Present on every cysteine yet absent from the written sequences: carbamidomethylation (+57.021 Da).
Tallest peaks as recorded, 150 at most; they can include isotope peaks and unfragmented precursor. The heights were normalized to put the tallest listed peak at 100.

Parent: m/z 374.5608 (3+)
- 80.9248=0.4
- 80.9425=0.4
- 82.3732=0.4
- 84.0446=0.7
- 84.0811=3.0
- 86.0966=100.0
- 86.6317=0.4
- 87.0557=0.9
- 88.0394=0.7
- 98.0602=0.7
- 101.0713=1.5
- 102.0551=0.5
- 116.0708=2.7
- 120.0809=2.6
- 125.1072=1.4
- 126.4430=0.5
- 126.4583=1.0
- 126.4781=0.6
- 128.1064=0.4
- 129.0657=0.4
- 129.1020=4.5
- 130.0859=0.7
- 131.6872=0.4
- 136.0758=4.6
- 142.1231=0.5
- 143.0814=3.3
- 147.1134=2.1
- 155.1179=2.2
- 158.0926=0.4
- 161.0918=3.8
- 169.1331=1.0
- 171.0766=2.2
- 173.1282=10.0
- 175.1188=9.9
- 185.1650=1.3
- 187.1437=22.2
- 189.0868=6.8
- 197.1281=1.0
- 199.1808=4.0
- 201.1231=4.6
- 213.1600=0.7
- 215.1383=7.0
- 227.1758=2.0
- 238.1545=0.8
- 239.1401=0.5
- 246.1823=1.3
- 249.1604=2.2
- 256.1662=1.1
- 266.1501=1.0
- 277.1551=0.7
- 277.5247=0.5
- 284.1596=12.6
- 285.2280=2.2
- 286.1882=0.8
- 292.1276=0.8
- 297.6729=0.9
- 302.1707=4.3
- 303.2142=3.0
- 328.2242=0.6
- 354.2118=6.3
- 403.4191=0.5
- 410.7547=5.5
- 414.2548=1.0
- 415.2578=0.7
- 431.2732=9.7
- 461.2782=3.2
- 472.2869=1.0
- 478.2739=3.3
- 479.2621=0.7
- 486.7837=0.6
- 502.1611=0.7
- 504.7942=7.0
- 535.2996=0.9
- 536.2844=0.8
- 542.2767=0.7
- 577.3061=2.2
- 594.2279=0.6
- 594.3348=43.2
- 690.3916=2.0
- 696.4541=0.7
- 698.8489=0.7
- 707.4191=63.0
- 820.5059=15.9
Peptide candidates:
1. LSTILYQKR, probability 99%
PTMs: none; Theoretical neutral mass: 1120.6604 Da; Explained intensity: 88%; Bonds covered: 8 of 8; Source protein: Proteasome subunit beta type-6 (SMACR_04232, A0A8S8ZPC5); Protein positions: 133-141
Ion assignments:
86.0966	imm(L/I)
707.4191	y5+
594.3348	y4+
187.1437	internal TI-CO
820.5059	y6+
284.1596	b3-H2O+
173.1282	a2+
175.1188	y1+
431.2732	y3+
215.1383	internal TI
504.7942	y8++
189.0868	internal ST
354.2118	y5++
410.7547	y6++
201.1231	b2+
136.0758	imm(Y)
302.1707	b3+
199.1808	internal IL-CO
161.0918	internal ST-CO
461.2782	y7++
303.2142	y2+
84.0811	imm(K-NH3)
171.0766	internal ST-H2O
249.1604	internal LY-CO
577.3061	y4-NH3+
227.1758	internal IL
690.3916	y5-NH3+
101.0713	imm(Q)
197.1281	internal TI-H2O
297.6729	y4++
286.1882	y2-NH3+
292.1276	internal YQ
84.0446	imm(Q-NH3)
415.2578	internal STIL
277.1551	internal LY
328.2242	internal TIL
158.0926	y1-NH3+

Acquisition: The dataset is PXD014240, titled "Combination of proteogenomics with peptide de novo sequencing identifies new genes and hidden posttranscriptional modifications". Species of origin: Sordaria macrospora. Recorded for this sample: strain: R19027 (wild type); genotype: wild type; genome: PRJNA391581; material: mycelium; time: 7 days; medium: BMM liquid medium; method: trypsin digestion, pH 8. The proteins were cleaved with trypsin.